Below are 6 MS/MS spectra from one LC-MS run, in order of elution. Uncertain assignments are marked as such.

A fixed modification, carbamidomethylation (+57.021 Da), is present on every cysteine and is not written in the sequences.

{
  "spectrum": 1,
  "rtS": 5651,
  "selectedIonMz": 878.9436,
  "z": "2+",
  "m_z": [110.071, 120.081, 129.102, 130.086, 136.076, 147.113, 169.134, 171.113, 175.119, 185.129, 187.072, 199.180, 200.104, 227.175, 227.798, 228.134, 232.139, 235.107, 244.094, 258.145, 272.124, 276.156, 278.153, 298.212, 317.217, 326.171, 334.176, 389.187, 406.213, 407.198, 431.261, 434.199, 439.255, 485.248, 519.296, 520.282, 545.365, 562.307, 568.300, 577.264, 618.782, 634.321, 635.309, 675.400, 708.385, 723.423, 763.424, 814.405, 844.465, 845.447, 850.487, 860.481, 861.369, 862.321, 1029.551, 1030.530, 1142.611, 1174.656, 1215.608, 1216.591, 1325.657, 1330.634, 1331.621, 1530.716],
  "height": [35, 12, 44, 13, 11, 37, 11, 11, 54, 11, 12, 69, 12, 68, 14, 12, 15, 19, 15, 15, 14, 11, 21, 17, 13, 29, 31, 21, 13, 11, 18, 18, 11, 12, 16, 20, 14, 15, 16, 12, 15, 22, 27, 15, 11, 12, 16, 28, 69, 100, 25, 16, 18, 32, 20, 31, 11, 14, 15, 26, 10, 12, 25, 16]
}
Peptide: ILAQDGEGQPIDIQ(deam)MK
Confidence: favoured, 65%
Close rivals: ILAQDGEGQ(deam)PIDIQMK [outside chance, 20%]; ILAQ(deam)DGEGQPIDIQMK [outside chance, 10%]
Assigned peaks under the best match:
y1: 147.113
y2: 278.153
y3: 407.198
y4: 520.282
y5: 635.309
y7: 845.447
y9: 1030.530
y11: 1216.591
y12: 1331.621
y14: 1530.716
b2: 227.175
b3: 298.212
y1-18: 129.102
y1-17: 130.086
y3-18: 389.187
a2: 199.180
int GEG: 244.094
int PID: 326.171
int PIDI: 439.255
int PIDIQ(deam): 568.300

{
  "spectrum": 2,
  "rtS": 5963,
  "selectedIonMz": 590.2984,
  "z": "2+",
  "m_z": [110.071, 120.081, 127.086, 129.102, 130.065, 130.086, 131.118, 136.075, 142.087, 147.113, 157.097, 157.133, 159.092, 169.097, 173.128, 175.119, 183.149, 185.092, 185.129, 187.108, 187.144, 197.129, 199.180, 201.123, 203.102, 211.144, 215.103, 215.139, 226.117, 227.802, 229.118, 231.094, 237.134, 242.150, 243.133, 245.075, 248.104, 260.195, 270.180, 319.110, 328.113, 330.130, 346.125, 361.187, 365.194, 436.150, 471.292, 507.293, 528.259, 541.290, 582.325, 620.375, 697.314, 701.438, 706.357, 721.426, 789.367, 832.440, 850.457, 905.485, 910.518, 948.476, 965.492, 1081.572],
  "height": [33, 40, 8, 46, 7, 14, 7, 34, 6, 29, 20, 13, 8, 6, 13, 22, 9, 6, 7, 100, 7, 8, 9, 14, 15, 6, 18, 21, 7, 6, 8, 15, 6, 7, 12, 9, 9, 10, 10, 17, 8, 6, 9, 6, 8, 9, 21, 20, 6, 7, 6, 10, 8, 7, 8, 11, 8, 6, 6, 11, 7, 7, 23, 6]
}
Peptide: DVDETIGW(kyn)IK
Confidence: probable, 90%
Assigned peaks:
y1: 147.113
y2: 260.195
y4: 507.293
y5: 620.375
y6: 721.426
y7: 850.457
y8: 965.492
b2: 215.103
b3: 330.130
y1-18: 129.102
y1-17: 130.086
y8-17: 948.476
a2: 187.108
int DET-18: 328.113
int DET: 346.125
int IGW(kyn): 361.187
imm. W: 159.092

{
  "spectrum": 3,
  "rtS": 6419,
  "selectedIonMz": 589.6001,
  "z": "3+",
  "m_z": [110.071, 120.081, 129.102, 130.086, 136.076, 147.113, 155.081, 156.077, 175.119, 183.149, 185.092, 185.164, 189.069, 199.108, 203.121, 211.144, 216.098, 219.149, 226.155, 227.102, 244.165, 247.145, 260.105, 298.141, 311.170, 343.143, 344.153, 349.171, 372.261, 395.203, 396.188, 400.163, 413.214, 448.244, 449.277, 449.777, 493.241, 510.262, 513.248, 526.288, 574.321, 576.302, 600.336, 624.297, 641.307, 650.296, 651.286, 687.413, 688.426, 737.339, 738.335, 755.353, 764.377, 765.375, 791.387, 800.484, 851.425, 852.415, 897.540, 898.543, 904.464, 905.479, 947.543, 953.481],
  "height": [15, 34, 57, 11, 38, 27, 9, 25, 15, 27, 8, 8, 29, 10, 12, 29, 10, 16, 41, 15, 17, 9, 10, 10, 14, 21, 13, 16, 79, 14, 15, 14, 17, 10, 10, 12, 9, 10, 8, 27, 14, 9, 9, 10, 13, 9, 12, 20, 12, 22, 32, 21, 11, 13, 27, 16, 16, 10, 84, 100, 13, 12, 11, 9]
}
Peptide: no confident match

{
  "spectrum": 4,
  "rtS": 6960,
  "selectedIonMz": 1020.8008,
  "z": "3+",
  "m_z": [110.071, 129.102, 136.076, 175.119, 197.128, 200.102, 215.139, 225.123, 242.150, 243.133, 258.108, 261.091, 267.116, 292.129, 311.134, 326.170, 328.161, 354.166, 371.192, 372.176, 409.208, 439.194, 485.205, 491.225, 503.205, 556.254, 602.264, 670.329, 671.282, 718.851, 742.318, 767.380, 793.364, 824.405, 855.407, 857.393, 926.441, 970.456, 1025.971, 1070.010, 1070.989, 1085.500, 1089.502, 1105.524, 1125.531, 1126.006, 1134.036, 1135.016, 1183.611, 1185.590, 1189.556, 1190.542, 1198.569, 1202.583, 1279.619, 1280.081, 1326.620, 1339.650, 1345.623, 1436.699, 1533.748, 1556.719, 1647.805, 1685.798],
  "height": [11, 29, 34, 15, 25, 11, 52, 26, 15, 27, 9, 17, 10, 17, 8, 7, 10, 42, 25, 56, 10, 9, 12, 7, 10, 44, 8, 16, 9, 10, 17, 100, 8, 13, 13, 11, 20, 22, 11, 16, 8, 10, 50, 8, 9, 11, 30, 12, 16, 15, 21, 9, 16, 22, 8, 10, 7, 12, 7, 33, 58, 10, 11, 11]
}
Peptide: E(me)VEMYQGAAQYENPPHIYALADSMYR
Confidence: probable, 85%
Assigned peaks:
y1: 175.119
y4: 556.254
y5: 671.282
y6: 742.318
y7: 855.407
y8: 926.441
y9: 1089.502
y10: 1202.583
y11: 1339.650
y11^2: 670.329
y12: 1436.699
y12^2: 718.851
y13: 1533.748
y13^2: 767.380
y14: 1647.805
y14^2: 824.405
y16^2: 970.456
y18^2: 1070.010
y19^2: 1105.524
y20^2: 1134.036
b2: 243.133
b3: 372.176
y17-17^2: 1025.971
y20-17^2: 1125.531
y21-17^2: 1189.556
b2-18: 225.123
b3-18: 354.166
b4-18: 485.205
a2: 215.139
int AQ: 200.102
int EM: 261.091
int YQ: 292.129
int QGAA: 328.161
int ALAD: 371.192
imm. H: 110.071
imm. Y: 136.076

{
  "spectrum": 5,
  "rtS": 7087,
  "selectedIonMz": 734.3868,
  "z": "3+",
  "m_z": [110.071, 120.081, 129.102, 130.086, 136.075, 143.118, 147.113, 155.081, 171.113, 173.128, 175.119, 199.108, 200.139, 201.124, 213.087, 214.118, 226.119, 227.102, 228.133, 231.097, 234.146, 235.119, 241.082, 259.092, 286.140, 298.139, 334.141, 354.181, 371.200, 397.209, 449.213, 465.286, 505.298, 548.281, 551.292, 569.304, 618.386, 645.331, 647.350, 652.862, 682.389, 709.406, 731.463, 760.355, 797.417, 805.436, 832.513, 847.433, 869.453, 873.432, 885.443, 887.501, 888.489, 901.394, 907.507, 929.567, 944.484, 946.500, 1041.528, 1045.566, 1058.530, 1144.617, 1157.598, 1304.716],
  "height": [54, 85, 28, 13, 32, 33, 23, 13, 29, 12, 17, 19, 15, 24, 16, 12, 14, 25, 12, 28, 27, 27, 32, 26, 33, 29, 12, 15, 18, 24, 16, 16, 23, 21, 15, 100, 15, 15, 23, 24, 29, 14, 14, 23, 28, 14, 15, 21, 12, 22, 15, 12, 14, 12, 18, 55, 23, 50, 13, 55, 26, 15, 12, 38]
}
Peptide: no confident match

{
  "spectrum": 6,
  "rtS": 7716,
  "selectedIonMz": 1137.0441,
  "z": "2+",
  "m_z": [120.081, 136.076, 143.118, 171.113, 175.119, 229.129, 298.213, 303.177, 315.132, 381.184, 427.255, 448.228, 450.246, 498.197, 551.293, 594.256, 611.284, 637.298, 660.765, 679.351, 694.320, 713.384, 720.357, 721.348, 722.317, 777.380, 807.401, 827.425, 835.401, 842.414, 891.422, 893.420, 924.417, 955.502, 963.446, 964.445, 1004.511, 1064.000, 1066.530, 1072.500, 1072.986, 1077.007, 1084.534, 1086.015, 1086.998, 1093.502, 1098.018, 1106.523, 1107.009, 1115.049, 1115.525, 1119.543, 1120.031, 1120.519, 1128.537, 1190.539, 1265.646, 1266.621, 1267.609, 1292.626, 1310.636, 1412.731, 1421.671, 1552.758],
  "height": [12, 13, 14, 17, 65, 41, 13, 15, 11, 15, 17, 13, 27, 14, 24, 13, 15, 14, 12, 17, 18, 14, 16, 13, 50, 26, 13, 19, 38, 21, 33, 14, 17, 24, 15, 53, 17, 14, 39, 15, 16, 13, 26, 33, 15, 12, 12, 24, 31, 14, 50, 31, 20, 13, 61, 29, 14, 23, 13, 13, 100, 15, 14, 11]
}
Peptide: ALLELQLEPEELYQTFQR with an iron(III) ion in place of three protons (+52.911 Da); the site is not settled
Confidence: uncertain, 45%
Close rivals: ALLELQLEPEEIYQTFQR + an iron(III) ion in place of three protons (+52.911 Da) (site open) [uncertain, 45%]
Assigned peaks under the best match:
y1: 175.119
y2: 303.177
y3: 450.246
y4: 551.293
y5: 679.351
y6: 842.414
y7: 955.502
y8: 1084.534
y10: 1310.636
y12: 1552.758
b3: 298.213
y8-18: 1066.530
y10-18: 1292.626
y11-18: 1421.671
imm. F: 120.081
imm. Y: 136.076

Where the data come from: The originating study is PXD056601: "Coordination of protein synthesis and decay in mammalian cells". Organism of origin: Mus musculus. FASP digestion (TCEP reduction, iodoacetamide alkylation, trypsin/LysC), C18 StageTip desalting; nanoLC on 50 cm C18 column, 150 min gradient, Orbitrap Exploris 480, data-dependent HCD acquisition, label-free quantification. The peptides result from digestion with trypsin. MS instrument: Orbitrap Exploris 480 | fragmentation: HCD.